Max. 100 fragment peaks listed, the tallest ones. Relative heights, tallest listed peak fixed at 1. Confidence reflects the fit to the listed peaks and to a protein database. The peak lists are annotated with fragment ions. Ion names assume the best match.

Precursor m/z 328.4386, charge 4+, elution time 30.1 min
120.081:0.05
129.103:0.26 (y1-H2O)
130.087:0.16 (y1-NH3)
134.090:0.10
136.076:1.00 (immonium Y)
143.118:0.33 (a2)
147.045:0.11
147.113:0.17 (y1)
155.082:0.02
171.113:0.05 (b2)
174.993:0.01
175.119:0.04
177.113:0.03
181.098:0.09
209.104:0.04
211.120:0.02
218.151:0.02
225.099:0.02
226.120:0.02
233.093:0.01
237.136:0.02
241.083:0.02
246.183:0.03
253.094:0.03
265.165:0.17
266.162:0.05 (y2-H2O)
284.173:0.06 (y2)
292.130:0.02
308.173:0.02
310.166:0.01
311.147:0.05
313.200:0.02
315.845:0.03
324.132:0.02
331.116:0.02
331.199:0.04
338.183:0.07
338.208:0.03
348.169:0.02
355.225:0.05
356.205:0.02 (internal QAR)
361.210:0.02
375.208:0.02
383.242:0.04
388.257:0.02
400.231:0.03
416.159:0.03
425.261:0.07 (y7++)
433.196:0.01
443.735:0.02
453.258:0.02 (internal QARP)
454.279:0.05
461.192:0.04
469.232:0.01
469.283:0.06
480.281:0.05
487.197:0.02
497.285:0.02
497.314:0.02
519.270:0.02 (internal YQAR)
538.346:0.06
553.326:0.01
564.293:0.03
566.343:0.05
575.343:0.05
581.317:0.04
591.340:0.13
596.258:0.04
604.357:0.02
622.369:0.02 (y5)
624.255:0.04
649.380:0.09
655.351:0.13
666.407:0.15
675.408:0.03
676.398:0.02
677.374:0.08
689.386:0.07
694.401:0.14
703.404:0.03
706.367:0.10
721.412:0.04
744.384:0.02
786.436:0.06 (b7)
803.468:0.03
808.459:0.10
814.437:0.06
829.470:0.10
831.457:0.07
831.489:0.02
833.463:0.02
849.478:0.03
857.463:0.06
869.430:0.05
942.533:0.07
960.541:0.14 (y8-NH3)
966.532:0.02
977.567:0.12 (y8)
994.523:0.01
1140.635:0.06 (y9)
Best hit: AVYQARPQLHK (confidence 99%)
Mods: none | Chemical formula: C59H95N19O15 | Theoretical neutral mass: 1309.7255 Da | Intensity explained: 41% | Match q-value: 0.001 | Protein's organism: Homo sapiens | Order taken from the database: A1-V2, A5-R6, Q8-L9

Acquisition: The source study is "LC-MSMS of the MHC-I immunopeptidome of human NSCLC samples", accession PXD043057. Sampled organism(s): Homo sapiens. Sample conditions: material: lung tumor tissue; clinical group: non-small cell lung carcinoma; extract: MHC class I immunoprecipitation (W6/32), eluted peptides. No protease digestion was performed before the peptides were measured. The data come from orbitrap.